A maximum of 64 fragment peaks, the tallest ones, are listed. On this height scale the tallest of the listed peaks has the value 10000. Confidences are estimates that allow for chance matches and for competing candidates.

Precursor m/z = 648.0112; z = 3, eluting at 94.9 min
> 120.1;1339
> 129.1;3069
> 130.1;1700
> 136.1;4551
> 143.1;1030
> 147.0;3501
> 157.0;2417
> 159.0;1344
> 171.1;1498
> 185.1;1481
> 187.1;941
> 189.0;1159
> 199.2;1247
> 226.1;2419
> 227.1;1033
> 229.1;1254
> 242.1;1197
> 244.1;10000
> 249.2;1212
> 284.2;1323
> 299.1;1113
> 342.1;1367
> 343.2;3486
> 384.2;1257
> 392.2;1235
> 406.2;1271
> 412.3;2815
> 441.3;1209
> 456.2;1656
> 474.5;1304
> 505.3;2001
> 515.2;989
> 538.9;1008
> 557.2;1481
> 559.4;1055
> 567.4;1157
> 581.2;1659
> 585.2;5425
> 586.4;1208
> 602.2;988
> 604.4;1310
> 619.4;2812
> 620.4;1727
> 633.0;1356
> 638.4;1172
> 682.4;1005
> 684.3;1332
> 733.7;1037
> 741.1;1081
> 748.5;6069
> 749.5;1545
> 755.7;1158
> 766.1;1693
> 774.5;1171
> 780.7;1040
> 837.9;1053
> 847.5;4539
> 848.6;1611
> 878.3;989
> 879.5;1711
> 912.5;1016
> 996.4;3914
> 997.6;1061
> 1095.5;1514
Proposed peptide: IGIQPEDGGEVVEYLVPK (very strong, 99%)
Modified residues: none | Formula: C88H140N20O29 | Precursor mass error: +1.2 ppm | Bonds covered: 12 of 17 | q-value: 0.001 | Observed mass: 1941.012 Da | Order not shown by the fragments: I1-G2, P5-E6, D7-E10
Peak annotations: 129.1: y1-H2O, 136.1: imm. Y, 143.1: a2, 147.0: y1, 171.1: b2, 226.1: y2-H2O, 244.1: y2, 284.2: b3, 343.2: y3, 384.2: a4, 412.3: b4, 456.2: y4, 619.4: y5, 638.4: b6, 748.5: y6, 749.5: y6 M+1, 766.1: y14++, 847.5: y7, 848.6: y7 M+1, 996.4: b10, 997.6: b10 M+1, 1095.5: b11

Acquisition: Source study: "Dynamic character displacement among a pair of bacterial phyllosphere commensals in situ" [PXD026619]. The study's record names Rhizobium sp. Leaf68 and Sphingomonas sp. Leaf257. enzyme=trypsin. Acquired on Orbitrap Fusion with HCD. The fragment scans are low resolution (about ±0.5 m/z).